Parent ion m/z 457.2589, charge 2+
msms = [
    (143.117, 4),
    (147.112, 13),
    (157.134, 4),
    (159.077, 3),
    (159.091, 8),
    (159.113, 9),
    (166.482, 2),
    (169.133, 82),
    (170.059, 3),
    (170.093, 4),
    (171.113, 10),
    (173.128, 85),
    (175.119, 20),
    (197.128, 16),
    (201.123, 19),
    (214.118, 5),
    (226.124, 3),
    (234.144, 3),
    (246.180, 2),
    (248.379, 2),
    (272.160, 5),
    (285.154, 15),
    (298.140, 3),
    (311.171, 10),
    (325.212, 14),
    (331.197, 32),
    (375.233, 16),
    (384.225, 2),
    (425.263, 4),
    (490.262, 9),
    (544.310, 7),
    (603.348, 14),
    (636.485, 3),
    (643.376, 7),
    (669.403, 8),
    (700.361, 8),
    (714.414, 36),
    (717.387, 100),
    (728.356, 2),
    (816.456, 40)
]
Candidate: PVNLDTVR (very high, 99%)
Modifications: none
Calculated monoisotopic mass: 912.5029 Da
Mass error: +0.4 ppm
Explained intensity: 67%
Bonds covered: 6 of 7
Protein match: 26S proteasome non-ATPase regulatory subunit 8 (rpn-12, Q23449)
Peak annotations: y1 = 175.119, y3 = 375.233, y4 = 490.262, y5 = 603.348, y6 = 717.387, y7 = 816.456, b2 = 197.128, b3 = 311.171, y6-NH3 = 700.361, a2 = 169.133, internal TV-CO = 173.128, internal TV = 201.123, internal VN = 214.118

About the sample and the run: Organism: Caenorhabditis elegans. Experimental condition: material: whole worm lysate, RNA bait pulldown; time: gravid adult; medium: NGM plates with E. coli HB101. Proteins were digested with trypsin. Measurements were performed with Q Exactive as the instrument. Fragment peaks have been charge-reduced to 1+ wherever their charge could be determined.